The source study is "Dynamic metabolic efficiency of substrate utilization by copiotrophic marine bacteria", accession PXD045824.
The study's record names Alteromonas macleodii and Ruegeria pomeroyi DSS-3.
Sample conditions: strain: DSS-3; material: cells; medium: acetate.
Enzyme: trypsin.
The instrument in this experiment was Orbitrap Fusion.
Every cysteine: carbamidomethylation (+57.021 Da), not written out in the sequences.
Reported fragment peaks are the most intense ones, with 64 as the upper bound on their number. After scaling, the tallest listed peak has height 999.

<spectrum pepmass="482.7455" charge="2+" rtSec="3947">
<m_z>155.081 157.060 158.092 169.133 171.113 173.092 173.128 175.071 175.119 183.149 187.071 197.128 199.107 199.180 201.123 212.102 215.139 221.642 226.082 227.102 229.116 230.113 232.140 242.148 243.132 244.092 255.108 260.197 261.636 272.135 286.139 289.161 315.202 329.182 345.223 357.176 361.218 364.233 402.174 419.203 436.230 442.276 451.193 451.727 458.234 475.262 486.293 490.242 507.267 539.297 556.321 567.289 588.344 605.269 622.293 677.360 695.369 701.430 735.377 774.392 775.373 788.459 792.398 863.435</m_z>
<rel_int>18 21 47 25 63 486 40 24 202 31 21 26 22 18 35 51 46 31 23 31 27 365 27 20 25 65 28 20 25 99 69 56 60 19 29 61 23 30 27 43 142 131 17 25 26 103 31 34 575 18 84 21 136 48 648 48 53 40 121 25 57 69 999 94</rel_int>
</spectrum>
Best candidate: TAGLDAFNR
Chance of being right: 0.99
Precursor mass error: -1.0 ppm | Protein's organism: Ruegeria pomeroyi | Residues whose order the peaks leave open: none
Fragment annotation: y7 = 792.398 | y5 = 622.293 | y4 = 507.267 | b2 = 173.092 | b3 = 230.113 | y1 = 175.119 | y3 = 436.230 | y6 = 735.377 | y2-NH3 = 272.135 | y8 = 863.435 | int(GLD) = 286.139 | int(GL) = 171.113 | int(AGLD) = 357.176 | y7-NH3 = 775.373 | y2 = 289.161 | b3-H2O = 212.102 | y5-NH3 = 605.269 | y1-NH3 = 158.092 | y3-NH3 = 419.203 | int(LD-CO) = 201.123 | y4-NH3 = 490.242 | int(LD) = 229.116 | y7-H2O = 774.392 | int(DA) = 187.071 | int(AGL) = 242.148 | b2-H2O = 155.081
Another precursor seems to contribute: SSSLLNSVR (2+, m/z 481.77): b2 = 175.071 | y3 = 361.218 | y4 = 475.262 | y5 = 588.344 | y6 = 701.430 | y7 = 788.459